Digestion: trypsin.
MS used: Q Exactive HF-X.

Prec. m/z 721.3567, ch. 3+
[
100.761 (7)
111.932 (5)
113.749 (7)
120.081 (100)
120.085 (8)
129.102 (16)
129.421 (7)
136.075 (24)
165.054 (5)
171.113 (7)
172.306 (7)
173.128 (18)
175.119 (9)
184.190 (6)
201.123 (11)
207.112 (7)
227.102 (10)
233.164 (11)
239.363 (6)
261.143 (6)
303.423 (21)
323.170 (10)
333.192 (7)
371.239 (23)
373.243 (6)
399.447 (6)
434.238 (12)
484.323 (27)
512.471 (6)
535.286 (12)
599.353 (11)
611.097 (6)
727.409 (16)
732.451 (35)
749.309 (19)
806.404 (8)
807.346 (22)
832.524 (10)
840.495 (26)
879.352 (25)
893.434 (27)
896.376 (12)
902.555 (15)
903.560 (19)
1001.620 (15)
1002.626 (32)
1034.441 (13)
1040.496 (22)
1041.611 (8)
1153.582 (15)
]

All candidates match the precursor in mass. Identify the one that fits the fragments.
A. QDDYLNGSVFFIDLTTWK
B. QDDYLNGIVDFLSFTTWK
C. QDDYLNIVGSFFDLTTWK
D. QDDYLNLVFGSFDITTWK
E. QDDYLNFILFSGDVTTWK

Chosen: E (QDDYLNFILFSGDVTTWK). For the b and y ions, the match counts are 4 for A, 4 for B, 4 for C, 4 for D and 9 for E.

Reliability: 99%
Fragment annotation: 120.081 = imm F, 129.102 = y1-H2O, 136.075 = imm Y, 333.192 = y2, 434.238 = y3, 535.286 = y4, 749.309 = b6, 806.404 = y7, 879.352 = b7-NH3, 893.434 = y8, 896.376 = b7, 1040.496 = y9, 1153.582 = y10
Likely co-fragmented peptide: VTNETLTLTFTVLQDIPVR (3+, m/z 720.74): 175.119 = y1, 201.123 = b2, 371.239 = y3, 484.323 = y4, 599.353 = y5, 727.409 = y6, 840.495 = y7